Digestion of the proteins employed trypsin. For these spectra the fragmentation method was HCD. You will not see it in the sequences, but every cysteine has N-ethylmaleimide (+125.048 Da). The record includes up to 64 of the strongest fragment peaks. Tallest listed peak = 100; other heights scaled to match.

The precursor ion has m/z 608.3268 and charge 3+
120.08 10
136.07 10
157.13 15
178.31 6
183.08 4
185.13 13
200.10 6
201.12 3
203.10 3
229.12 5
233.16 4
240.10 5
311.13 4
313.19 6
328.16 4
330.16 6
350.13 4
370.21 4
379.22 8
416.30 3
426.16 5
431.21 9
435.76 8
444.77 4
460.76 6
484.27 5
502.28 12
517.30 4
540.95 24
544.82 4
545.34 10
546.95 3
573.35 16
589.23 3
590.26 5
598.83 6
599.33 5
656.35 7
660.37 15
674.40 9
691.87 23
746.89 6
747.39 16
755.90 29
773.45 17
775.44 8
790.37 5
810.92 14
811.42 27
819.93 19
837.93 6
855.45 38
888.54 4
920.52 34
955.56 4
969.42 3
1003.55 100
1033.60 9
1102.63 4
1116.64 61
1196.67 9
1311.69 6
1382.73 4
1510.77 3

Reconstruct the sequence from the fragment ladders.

Precursor (3+) at m/z 608.3268: neutral mass 1821.959 Da.

y series, read from the C-terminus, starting from water plus a proton (19.018):
y(n) 416.30: +397.28 = a stretch that the mass alone does not identify
y(n) 545.34: +129.04 = E
y(n) 660.37: +115.03 = D
y(n) 773.45: +113.08 = L/I
y(n) 920.52: +147.07 = F
y(n) 1033.60: +113.08 = L/I
y(n) 1196.67: +163.07 = Y
y(n) 1311.69: +115.02 = D
y(n) 1382.73: +71.04 = A
The gap from the last y ion to the whole peptide (MH+) is 440.24, which corresponds to a stretch that the mass alone does not identify

Reading the b ions from the N-terminus, with a proton (1.007) as the start:
b2 185.13: +184.12 = possibly A + L/I
b3 313.19: +128.06 = Q
b(n) 790.37: +477.18 = a stretch that the mass alone does not identify

Joining the ladders at b 313.19 and y 1382.73: 128.05 = Q

Reading, N- to C-terminus: (184.12 Da)QQADYLFLDE(397.28 Da) (unresolved stretches are given as masses). L = Leu or Ile.

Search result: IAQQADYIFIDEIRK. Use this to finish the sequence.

184.12 Da is IA, whose residues add up to 184.121.
397.28 Da is IRK, whose residues add up to 397.280.
Its calculated mass is 1821.962 Da, and the precursor gives 1821.959.

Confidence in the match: firm, 99%
Labelled peaks: 855.45 -> y14++, 920.52 -> y7, 755.90 -> y12++, 811.42 -> y13-NH3++, 691.87 -> y11++, 819.93 -> y13++, 773.45 -> y6, 747.39 -> y12-NH3++, 660.37 -> y5, 157.13 -> a2, 810.92 -> y13-H2O++, 185.13 -> b2, 136.07 -> imm. Y, 545.34 -> y4, 120.08 -> imm. F, 1033.60 -> y8, 1196.67 -> y9, 656.35 -> y10++, 460.76 -> y7++, 746.89 -> y12-H2O++, 598.83 -> y9++, 1311.69 -> y10, 200.10 -> internal AQ, 313.19 -> b3, 790.37 -> b7, 229.12 -> internal ID, 1382.73 -> y11, 517.30 -> y8++, 350.13 -> internal ADY, 328.16 -> internal AQQ, 201.12 -> internal ID-CO, 416.30 -> y3